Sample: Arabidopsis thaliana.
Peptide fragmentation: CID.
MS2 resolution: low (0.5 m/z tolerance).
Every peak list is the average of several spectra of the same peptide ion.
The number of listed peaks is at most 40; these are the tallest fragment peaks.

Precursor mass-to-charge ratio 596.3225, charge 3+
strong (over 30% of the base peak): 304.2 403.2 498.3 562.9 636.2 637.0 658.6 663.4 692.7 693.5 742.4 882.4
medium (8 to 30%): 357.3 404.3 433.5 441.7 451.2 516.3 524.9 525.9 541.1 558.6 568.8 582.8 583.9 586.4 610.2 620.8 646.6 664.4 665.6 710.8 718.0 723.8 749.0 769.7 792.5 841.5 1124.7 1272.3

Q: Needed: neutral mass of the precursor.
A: 1785.946 Da, calculated as (m/z − 1.00728) × 3.

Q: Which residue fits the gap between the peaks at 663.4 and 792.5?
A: Observed 129.1, residue mass 129.0, matched to glutamate (E).

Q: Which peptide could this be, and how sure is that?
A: (itraq8)-DYADILEFLVER (prob. 0.99)

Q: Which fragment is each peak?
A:
  304.2 y2
  403.2 y3
  516.3 y4
  663.4 y5
  792.5 y6
  882.4 b5
  498.3 b6++
  1124.7 b7
  562.9 b7++
  636.2 b8++
  692.7 b9++
  742.4 b10++
  558.6 y9-H2O++
  404.3 y3 13C

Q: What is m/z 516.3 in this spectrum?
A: Assignment for m/z 516.3: y4, i.e. the last 4 residues (LVER), charge 1+.

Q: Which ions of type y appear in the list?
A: y2, y3, y4, y5 and y6.